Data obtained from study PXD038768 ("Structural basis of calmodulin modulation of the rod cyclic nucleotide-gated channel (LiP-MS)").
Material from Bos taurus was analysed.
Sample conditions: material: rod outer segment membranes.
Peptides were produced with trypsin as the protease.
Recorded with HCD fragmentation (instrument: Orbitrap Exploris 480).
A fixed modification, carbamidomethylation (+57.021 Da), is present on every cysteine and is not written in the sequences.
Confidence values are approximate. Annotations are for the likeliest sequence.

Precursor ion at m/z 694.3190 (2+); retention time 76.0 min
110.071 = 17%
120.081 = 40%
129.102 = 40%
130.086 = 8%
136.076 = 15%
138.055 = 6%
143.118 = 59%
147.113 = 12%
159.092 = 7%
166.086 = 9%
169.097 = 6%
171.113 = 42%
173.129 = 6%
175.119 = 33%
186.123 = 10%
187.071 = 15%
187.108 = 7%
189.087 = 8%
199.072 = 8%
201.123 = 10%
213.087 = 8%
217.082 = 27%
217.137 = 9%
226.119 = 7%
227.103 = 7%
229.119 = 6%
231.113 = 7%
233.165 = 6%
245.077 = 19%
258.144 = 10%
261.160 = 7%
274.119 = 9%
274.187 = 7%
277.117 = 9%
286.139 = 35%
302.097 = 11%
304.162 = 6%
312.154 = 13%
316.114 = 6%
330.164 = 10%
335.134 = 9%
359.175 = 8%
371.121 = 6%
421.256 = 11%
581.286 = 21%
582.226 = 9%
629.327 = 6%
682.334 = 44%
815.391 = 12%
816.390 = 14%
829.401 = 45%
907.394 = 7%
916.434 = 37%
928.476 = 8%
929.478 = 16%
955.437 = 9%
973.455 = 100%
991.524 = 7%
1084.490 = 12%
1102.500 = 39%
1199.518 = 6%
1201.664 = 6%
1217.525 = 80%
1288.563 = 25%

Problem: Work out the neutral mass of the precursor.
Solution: Evaluating 2 × (m/z − 1.00728) gives 1386.623 Da.

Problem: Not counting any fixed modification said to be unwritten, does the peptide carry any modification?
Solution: No, nothing to report.

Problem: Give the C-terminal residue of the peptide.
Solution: R, that is, arginine.

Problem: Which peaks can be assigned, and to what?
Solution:
| m/z | ion |
|---|---|
| 175.12 | y1+ +R |
| 274.19 | y2+ +V |
| 421.26 | y3+ +F |
| 581.29 | y4+ +C |
| 682.33 | y5+ +T |
| 829.40 | y6+ +F |
| 916.43 | y7+ +S |
| 973.46 | y8+ +G |
| 1102.50 | y9+ +E |
| 1217.53 | y10+ +D |
| 1288.56 | y11+ +A |
| 171.11 | b2+ +VA |
| 286.14 | b3+ +D |
| 955.44 | y8-H2O+ |
| 1084.49 | y9-H2O+ |
| 1199.52 | y10-H2O+ |
| 143.12 | a2+ |
| 258.14 | a3+ |
| 187.07 | internal AD |
| 217.08 | internal DE-CO |
| 245.08 | internal DE |
| 302.10 | internal DEG |
| 316.11 | internal ADE |
| 120.08 | imm F |

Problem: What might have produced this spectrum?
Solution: VADEGSFTCFVR (0.99)
Likely co-fragmented peptide: IMNVIGEPIDER [z=2] - y2+ 304.16, b3+ 359.18, y5+ 629.33, y7+ 815.39, y8+ 928.48